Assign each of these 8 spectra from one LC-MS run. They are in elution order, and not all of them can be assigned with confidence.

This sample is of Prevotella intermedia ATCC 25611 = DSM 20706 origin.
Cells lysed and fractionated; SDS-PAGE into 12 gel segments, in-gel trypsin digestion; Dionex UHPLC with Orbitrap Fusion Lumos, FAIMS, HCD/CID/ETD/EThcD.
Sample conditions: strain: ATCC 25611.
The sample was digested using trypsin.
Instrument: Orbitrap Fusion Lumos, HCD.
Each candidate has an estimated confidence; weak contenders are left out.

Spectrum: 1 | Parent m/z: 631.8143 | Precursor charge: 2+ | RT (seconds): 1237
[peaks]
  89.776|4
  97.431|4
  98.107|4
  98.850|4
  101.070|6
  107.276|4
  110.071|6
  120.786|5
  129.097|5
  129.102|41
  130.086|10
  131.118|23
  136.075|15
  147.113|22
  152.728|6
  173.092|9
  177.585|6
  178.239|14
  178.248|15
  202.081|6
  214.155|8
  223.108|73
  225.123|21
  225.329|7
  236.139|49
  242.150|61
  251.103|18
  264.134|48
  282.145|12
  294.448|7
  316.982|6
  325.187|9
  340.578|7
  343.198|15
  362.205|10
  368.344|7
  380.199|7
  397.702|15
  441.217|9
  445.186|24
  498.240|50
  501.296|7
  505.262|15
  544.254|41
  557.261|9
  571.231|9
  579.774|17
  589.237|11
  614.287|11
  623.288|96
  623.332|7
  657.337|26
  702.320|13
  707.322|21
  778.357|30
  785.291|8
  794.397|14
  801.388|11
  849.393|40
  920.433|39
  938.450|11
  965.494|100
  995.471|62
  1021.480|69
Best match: IQTAAASDE(me)NTK
How sure: fairly high, 90%
Identified fragments:
101.07,imm. Q
129.10,y1-H2O
130.09,y1-NH3
147.11,y1
214.16,a2
225.12,b2-NH3
242.15,b2
325.19,b3-H2O
343.20,b3
362.21,y3
505.26,y4
707.32,y6
778.36,y7
849.39,y8
920.43,y9
1021.48,y10

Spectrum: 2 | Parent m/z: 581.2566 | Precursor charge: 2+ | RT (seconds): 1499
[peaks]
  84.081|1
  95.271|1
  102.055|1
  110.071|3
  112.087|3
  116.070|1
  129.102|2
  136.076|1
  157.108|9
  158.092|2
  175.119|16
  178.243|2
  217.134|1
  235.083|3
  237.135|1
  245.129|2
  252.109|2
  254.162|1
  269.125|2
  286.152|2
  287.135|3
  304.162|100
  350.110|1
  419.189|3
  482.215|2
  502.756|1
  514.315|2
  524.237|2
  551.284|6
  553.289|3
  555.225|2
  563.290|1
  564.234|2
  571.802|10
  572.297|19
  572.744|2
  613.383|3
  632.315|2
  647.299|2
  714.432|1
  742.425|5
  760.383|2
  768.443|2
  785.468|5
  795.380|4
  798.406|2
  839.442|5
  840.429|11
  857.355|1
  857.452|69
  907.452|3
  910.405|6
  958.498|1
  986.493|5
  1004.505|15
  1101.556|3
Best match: NHDYGE(me)AWR
How sure: very low, 35%
Identified fragments:
110.07,imm. H
112.09,imm. R-NH3
136.08,imm. Y
157.11,y1-H2O
158.09,y1-NH3
175.12,y1
235.08,b2-NH3
252.11,b2
350.11,b3-NH3
524.24,y8++
572.74,parent-NH3++
632.32,y5
795.38,y6
910.41,y7

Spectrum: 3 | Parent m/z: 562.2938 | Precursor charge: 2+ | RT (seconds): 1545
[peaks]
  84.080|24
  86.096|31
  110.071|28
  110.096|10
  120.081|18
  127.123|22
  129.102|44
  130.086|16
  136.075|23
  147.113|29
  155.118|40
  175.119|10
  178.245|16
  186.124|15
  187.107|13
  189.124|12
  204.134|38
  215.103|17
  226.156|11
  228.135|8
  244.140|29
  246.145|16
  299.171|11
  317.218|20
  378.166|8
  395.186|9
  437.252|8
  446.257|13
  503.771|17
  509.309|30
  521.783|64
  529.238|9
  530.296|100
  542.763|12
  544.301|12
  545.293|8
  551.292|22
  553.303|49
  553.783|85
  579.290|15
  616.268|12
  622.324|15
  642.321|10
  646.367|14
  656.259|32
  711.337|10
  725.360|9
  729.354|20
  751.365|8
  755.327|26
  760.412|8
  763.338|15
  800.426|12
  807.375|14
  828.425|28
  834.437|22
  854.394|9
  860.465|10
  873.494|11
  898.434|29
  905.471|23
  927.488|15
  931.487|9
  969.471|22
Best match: (+26)-KAFEASM(ox)LGK
How sure: fairly high, 90%
Identified fragments:
84.08,imm. K-NH3
86.10,imm. L/I
120.08,imm. F
127.12,a1
129.10,y1-H2O
130.09,y1-NH3
147.11,y1
155.12,b1
186.12,y2-H2O
187.11,y2-NH3
204.13,y2
226.16,b2
317.22,y3
395.19,b7-H2O++
530.30,parent-CH4SO++
553.78,parent-NH3++
622.32,y6
642.32,b6-H2O
751.37,y7
807.38,b7
834.44,y8-CH4SO
898.43,y8
905.47,y9-CH4SO
969.47,y9

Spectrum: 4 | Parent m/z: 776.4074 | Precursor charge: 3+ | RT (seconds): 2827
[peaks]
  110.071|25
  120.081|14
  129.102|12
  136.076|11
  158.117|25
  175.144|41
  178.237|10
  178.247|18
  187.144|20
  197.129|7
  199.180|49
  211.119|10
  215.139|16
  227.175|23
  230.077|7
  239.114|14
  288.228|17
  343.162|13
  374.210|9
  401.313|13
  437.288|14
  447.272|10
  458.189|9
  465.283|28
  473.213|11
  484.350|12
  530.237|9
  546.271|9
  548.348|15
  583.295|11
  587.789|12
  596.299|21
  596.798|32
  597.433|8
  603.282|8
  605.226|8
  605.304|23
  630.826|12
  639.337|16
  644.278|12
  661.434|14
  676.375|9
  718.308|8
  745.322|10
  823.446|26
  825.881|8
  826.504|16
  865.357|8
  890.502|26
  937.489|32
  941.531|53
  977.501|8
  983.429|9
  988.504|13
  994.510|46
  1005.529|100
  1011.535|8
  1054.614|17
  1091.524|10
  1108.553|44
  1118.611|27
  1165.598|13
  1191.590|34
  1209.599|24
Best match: no reliable match

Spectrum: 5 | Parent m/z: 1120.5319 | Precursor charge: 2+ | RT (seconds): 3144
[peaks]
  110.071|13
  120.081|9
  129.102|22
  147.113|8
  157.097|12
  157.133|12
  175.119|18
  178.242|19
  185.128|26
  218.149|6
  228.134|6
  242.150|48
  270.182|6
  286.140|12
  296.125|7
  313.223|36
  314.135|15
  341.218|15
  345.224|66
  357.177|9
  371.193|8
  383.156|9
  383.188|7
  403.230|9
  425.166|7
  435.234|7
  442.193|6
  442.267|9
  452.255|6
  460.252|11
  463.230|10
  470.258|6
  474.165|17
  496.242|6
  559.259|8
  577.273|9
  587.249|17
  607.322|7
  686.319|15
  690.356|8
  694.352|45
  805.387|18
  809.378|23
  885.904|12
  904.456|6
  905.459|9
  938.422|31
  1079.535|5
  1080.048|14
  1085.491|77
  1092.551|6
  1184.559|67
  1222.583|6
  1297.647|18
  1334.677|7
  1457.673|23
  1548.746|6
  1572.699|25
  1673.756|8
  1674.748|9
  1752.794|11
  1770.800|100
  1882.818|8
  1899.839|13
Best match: ALGVEPTDC(cam)IVFEDSFN(deam)GLR
How sure: high, 99%
Identified fragments:
120.08,imm. F
129.10,internal-GV-CO
157.10,internal-GV
157.13,a2
175.12,y1
185.13,b2
242.15,b3
270.18,internal-LGV
286.14,internal-GVE
296.13,internal-PTD-H2O
313.22,a4
314.14,internal-PTD
341.22,b4
345.22,y3
442.27,a5
452.26,b5-H2O
460.25,y4
470.26,b5
474.17,internal-PTDC(cam)
587.25,internal-PTDC(cam)I
607.32,y5
686.32,internal-PTDC(cam)IV
694.35,y6
809.38,y7
885.90,y15++
938.42,y8
1085.49,y9
1184.56,y10
1297.65,y11
1457.67,y12
1572.70,y13
1673.76,y14
1674.75,y14 M+1
1752.79,y15-H2O
1770.80,y15
1882.82,y16-NH3
1899.84,y16

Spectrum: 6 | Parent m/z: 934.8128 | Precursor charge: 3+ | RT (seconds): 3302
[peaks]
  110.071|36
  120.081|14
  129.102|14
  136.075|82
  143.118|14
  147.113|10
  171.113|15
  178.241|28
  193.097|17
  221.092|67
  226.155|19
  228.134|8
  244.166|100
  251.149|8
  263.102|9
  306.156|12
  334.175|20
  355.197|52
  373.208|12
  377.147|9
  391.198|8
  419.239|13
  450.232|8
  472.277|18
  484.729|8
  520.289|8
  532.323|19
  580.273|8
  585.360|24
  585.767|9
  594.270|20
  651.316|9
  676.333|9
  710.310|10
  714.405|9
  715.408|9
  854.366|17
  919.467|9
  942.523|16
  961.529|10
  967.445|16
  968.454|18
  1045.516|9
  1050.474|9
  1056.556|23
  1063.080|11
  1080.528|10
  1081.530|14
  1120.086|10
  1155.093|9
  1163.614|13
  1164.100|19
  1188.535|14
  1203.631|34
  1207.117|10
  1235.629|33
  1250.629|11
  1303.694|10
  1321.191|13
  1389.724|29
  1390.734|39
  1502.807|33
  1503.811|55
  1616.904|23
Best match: YGLGSSDTTPAHIISVFNN(deam)LELVEPK
How sure: fairly high, 85%
Next best: YGLGSSDTTPAHIISVFN(deam)NLELVEPK - very low, 10%
Too few site-determining ions to place the modification firmly.
Identified fragments for the first candidate:
110.07,imm. H
120.08,imm. F
129.10,y1-H2O
136.08,imm. Y
143.12,internal-GL-CO
147.11,y1
171.11,internal-GL
193.10,a2
221.09,b2
226.16,y2-H2O
228.13,internal-GLG
244.17,y2
251.15,internal-HI
306.16,internal-PAH
334.18,b3
355.20,y3-H2O
373.21,y3
377.15,internal-FNN(deam)
391.20,b4
419.24,internal-PAHI
472.28,y4
532.32,internal-PAHII
585.36,y5
594.27,b12++
714.41,y6
942.52,y8
1050.47,b11
1056.56,y9
1203.63,y10
1389.72,y12
1390.73,y12 M+1
1502.81,y13
1503.81,y13 M+1

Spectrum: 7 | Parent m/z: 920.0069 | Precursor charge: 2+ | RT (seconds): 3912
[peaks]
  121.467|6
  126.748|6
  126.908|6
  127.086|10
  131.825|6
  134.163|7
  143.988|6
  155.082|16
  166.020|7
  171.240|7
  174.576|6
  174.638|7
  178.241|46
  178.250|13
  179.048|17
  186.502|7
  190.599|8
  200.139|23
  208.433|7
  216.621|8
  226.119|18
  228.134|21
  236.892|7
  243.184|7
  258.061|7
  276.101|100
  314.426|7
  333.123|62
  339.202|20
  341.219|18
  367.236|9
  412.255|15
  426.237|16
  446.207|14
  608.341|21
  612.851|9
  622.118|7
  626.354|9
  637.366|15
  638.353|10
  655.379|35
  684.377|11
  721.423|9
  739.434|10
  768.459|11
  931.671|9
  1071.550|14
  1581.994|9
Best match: NILASGVIPQISSILGPC(cam)
How sure: high, 99%
Identified fragments:
127.09,internal-GP-CO
155.08,internal-GP
179.05,y1
200.14,a2
226.12,internal-PQ
228.13,b2
276.10,y2
333.12,y3
339.20,internal-IPQ
341.22,b3
367.24,internal-GVIP
412.26,b4
426.24,internal-PQIS
446.21,y4
626.35,internal-PQISSI
637.37,b7-H2O
638.35,b7-NH3
655.38,b7
768.46,b8
1071.55,y10

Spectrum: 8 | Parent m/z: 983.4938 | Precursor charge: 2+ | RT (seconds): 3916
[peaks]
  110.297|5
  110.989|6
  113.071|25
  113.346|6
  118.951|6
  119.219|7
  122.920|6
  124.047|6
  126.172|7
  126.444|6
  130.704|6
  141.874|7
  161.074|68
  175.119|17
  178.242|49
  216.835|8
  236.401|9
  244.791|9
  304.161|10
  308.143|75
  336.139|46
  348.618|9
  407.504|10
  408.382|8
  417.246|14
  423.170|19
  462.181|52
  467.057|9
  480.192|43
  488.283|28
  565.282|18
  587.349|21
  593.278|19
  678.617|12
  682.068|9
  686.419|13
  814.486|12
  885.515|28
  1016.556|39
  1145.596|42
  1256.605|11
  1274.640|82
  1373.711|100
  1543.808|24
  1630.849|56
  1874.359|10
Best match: (cam)-MFSGIVEEMAQVVAIER
How sure: low, 60%
Next best: M(cam)FSGIVEEMAQVVAIER - very low, 10%
Too few site-determining ions to place the modification firmly.
Identified fragments for the first candidate:
161.07,a1
175.12,y1
304.16,y2
308.14,a2
336.14,b2
417.25,y3
423.17,b3
462.18,b4-H2O
480.19,b4
488.28,y4
565.28,a5
587.35,y5
593.28,b5
686.42,y6
814.49,y7
885.52,y8
1016.56,y9
1145.60,y10
1274.64,y11
1373.71,y12
1543.81,y14
1630.85,y15